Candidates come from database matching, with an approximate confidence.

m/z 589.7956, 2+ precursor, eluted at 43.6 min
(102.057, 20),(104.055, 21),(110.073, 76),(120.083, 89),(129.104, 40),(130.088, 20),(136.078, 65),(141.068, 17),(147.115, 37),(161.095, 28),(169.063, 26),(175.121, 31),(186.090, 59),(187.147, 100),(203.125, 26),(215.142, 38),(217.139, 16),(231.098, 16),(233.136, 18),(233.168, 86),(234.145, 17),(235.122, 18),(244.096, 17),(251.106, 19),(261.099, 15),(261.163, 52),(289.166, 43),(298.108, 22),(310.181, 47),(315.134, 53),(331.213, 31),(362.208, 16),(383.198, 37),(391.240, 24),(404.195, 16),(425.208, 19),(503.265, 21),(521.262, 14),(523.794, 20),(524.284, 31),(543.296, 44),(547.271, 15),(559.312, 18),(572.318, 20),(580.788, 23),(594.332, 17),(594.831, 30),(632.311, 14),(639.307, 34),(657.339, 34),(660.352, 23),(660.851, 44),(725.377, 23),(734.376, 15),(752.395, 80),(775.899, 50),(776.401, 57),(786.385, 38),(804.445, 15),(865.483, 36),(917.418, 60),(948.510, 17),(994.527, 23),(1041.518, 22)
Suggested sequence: FLMENPDVGR with an M+1 precursor
Conf.: 90%
Not ruled out: HPDFQYPFK, probability 5%
Different peptides fit this precursor.
Modifications: none
Chemical formula: C51H80N14O16S
Calculated monoisotopic mass: 1176.5597 Da
Share of listed intensity explained: 21%
Measured neutral mass: 1177.577 Da (M+1 peak)
Order not shown by the fragments: F1-L2, P6-D7, V8-G9
Peak annotations (best match): 120.083 (F immonium); 233.168 (a2); 261.163 (b2); 543.296 (y5); 786.385 (y7); 657.339 (y6); 175.121 (y1); 331.213 (y3); 104.055 (M immonium); 102.057 (E immonium)
Probable co-eluting peptide: ANEIIDVDYK, 2+, precursor 590.31. Ions: 147.115 (y1); 186.090 (b2); 310.181 (y2); 315.134 (b3); 425.208 (y3); 639.307 (y5); 752.395 (y6); 865.483 (y7); 994.527 (y8)

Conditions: Recorded for this sample: material: bacterial cells; medium: meat simulation medium; time: exponential growth phase. Peptides were generated by digestion with trypsin. MS2 spectra: HCD, acquired on Q Exactive HF-X.